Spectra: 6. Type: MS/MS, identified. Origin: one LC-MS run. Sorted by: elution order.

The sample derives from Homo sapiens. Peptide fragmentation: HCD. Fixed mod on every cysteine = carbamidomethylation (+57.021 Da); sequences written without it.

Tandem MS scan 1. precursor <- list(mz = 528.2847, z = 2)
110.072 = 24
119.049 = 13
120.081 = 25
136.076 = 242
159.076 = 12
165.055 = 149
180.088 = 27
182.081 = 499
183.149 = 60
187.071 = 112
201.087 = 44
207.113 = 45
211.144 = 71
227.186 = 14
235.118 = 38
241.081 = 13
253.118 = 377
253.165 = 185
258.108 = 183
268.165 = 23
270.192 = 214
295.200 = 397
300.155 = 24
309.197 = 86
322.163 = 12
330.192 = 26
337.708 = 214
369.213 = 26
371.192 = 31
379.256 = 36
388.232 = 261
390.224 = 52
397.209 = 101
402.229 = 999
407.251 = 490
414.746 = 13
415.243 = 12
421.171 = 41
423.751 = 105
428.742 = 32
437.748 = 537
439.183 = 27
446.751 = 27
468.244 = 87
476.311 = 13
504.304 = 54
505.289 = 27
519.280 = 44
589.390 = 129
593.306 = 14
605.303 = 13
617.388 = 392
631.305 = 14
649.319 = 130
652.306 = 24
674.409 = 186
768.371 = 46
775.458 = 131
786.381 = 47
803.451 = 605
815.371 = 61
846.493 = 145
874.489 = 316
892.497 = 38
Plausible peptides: {"LRHPLGEAY": 0.99}
Modified residues: none
Bonds covered: 7 of 8
Observed mass: 1054.555 Da
Stretches of unproven order: L1-R2
Assignments: 182.08 [y1], 253.12 [y2], 439.18 [y4], 649.32 [y6], 786.38 [y7], 270.19 [b2], 407.25 [b3], 504.30 [b4], 617.39 [b5], 309.20 [b5²⁺], 674.41 [b6], 337.71 [b6²⁺], 803.45 [b7], 402.23 [b7²⁺], 874.49 [b8], 437.75 [b8²⁺], 421.17 [y4-H2O], 631.31 [y6-H2O], 768.37 [y7-H2O], 253.17 [b2-NH3], 390.22 [b3-NH3], 428.74 [b8-H2O²⁺], 379.26 [a3], 476.31 [a4], 589.39 [a5], 775.46 [a7], 846.49 [a8], 519.28 [precursor-H2O²⁺], 159.08 [internal-GE-CO], 183.15 [internal-PL-CO], 187.07 [internal-GE], 201.09 [internal-EA], 211.14 [internal-PL], 235.12 [internal-HP], 258.11 [internal-GEA], 268.17 [internal-PLG], 300.16 [internal-LGE], 371.19 [internal-LGEA], 397.21 [internal-PLGE], 468.24 [internal-PLGEA], 110.07 [H immonium], 136.08 [Y immonium]

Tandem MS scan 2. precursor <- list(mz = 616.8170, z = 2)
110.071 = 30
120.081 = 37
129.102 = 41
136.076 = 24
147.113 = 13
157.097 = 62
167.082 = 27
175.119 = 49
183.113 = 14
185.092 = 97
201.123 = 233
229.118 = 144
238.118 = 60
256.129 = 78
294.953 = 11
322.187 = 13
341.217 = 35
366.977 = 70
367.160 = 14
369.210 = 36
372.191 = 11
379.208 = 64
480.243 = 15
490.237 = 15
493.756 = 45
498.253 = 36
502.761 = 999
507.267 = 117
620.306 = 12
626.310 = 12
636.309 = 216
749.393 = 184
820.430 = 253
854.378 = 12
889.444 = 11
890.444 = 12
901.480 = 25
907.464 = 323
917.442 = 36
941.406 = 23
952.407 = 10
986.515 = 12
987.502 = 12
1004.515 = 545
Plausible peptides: {"VEPSALEQGFR": 0.99}
Modified residues: none
Bonds covered: 9 of 10
Observed mass: 1231.619 Da
Stretches of unproven order: V1-E2
Assignments: 175.12 [y1], 322.19 [y2], 379.21 [y3], 507.27 [y4], 636.31 [y5], 749.39 [y6], 820.43 [y7], 907.46 [y8], 1004.52 [y9], 502.76 [y9²⁺], 229.12 [b2], 490.24 [y4-NH3], 889.44 [y8-H2O], 890.44 [y8-NH3], 493.76 [y9-H2O²⁺], 201.12 [a2], 157.10 [internal-PS-CO], 167.08 [internal-PS-H2O], 185.09 [internal-PS], 238.12 [internal-PSA-H2O], 256.13 [internal-PSA], 369.21 [internal-PSAL], 498.25 [internal-PSALE], 626.31 [internal-PSALEQ], 120.08 [F immonium]

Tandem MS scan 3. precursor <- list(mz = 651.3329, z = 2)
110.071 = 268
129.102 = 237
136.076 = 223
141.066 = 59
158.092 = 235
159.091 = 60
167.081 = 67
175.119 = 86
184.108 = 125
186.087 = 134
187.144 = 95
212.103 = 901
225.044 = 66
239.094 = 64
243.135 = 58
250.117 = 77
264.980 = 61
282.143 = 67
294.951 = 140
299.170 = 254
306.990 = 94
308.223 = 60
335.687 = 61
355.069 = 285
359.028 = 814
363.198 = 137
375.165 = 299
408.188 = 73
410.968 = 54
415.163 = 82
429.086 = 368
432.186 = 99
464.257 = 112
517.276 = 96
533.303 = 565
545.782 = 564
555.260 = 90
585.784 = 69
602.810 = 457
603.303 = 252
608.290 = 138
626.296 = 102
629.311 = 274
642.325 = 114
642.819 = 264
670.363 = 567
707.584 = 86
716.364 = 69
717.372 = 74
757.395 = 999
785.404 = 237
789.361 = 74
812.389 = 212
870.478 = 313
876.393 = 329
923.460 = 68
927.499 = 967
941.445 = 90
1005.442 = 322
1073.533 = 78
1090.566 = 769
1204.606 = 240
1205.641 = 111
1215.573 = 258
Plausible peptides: {"PNYGLSHGLTSR": 0.99}
Modified residues: none
Bonds covered: 9 of 11
Observed mass: 1300.651 Da
Stretches of unproven order: G8-L9, T10-S11
Assignments: 175.12 [y1], 363.20 [y3], 533.30 [y5], 670.36 [y6], 335.69 [y6²⁺], 757.40 [y7], 870.48 [y8], 927.50 [y9], 464.26 [y9²⁺], 1090.57 [y10], 545.78 [y10²⁺], 1204.61 [y11], 602.81 [y11²⁺], 212.10 [b2], 375.17 [b3], 432.19 [b4], 158.09 [y1-NH3], 1073.53 [y10-NH3], 415.16 [b4-NH3], 184.11 [a2], 642.33 [precursor-H2O²⁺], 642.82 [precursor-NH3²⁺], 110.07 [H immonium], 136.08 [Y immonium]

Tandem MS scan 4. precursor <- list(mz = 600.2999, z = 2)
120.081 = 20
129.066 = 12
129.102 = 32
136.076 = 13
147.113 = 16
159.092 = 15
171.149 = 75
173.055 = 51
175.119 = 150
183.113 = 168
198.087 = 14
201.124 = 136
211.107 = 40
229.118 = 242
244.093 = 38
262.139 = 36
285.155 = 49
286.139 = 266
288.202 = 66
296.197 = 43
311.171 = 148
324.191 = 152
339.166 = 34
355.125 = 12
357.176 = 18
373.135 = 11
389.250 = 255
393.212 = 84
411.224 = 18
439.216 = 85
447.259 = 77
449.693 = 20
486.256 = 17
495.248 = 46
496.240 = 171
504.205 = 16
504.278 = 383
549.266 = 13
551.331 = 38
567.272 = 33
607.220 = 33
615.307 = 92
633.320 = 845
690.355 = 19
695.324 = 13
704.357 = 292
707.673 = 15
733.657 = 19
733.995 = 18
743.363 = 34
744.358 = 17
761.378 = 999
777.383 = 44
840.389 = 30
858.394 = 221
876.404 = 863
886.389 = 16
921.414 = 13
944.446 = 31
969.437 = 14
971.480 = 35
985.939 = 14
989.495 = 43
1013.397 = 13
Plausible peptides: {"[Gln->pyro-Glu]-QVLDGAEDTLR": 0.99}
Modified residues: cyclisation to pyroglutamate on the N-terminus
Bonds covered: 9 of 10
Observed mass: 1198.585 Da
Stretches of unproven order: Q1-V2
Assignments: 175.12 [y1], 288.20 [y2], 389.25 [y3], 504.28 [y4], 633.32 [y5], 704.36 [y6], 761.38 [y7], 876.40 [y8], 989.50 [y9], 495.25 [y9²⁺], 211.11 [b2], 324.19 [b3], 439.22 [b4], 496.24 [b5], 567.27 [b6], 615.31 [y5-H2O], 743.36 [y7-H2O], 744.36 [y7-NH3], 858.39 [y8-H2O], 971.48 [y9-H2O], 549.27 [b6-H2O], 183.11 [a2], 296.20 [a3], 411.22 [a4], 129.07 [internal-GA], 173.06 [internal-DG], 201.12 [internal-LD-CO], 229.12 [internal-LD], 244.09 [internal-DGA], 286.14 [internal-LDG], 357.18 [internal-LDGA], 373.14 [internal-DGAE]

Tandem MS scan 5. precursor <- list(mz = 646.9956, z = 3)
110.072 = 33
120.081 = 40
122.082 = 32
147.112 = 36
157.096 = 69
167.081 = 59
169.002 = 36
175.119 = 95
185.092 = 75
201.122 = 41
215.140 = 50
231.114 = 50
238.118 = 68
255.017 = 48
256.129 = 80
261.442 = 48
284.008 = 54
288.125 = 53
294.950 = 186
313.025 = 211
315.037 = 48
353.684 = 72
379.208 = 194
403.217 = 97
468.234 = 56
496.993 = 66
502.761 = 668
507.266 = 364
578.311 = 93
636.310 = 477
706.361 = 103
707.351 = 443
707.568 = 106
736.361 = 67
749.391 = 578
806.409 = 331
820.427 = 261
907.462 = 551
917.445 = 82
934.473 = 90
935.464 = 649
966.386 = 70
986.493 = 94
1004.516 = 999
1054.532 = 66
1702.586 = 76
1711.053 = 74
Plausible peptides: {"[Carbamyl]-RAHGLEVEPSALEQGFR": 0.99}
Modified residues: carbamylation on the N-terminus
Bonds covered: 10 of 16
Observed mass: 1937.965 Da
Stretches of unproven order: R1-L5, V7-E8, G15-F16
Assignments: 175.12 [y1], 379.21 [y3], 507.27 [y4], 636.31 [y5], 749.39 [y6], 820.43 [y7], 907.46 [y8], 1004.52 [y9], 502.76 [y9²⁺], 578.31 [b5], 707.35 [b6], 935.46 [b8], 468.23 [b8²⁺], 986.49 [y9-H2O], 917.45 [b8-H2O], 157.10 [internal-PS-CO], 167.08 [internal-PS-H2O], 185.09 [internal-PS], 238.12 [internal-PSA-H2O], 256.13 [internal-PSA], 110.07 [H immonium], 120.08 [F immonium]

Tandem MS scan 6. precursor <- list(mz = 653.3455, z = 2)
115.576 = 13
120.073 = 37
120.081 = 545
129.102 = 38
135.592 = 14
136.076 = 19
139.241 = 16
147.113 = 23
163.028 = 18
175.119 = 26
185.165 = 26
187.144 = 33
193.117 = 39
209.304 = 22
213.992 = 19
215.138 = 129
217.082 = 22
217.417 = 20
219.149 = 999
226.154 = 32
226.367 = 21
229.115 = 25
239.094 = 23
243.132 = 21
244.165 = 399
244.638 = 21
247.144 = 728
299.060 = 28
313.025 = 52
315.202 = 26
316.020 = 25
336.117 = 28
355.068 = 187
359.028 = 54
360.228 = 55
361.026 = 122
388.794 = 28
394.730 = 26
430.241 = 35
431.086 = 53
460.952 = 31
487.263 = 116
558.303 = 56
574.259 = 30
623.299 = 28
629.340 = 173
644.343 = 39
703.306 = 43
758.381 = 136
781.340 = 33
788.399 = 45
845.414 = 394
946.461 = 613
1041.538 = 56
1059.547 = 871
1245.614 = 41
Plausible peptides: {"FVLTSEAAGWPK": 0.99}
Modified residues: none
Bonds covered: 10 of 11
Observed mass: 1304.676 Da
Stretches of unproven order: F1-V2
Assignments: 147.11 [y1], 244.17 [y2], 430.24 [y3], 487.26 [y4], 558.30 [y5], 629.34 [y6], 758.38 [y7], 845.41 [y8], 946.46 [y9], 1059.55 [y10], 247.14 [b2], 360.23 [b3], 129.10 [y1-H2O], 226.15 [y2-H2O], 1041.54 [y10-H2O], 219.15 [a2], 644.34 [precursor-H2O²⁺], 187.14 [internal-LT-CO], 215.14 [internal-LT], 217.08 [internal-SE], 120.08 [F immonium]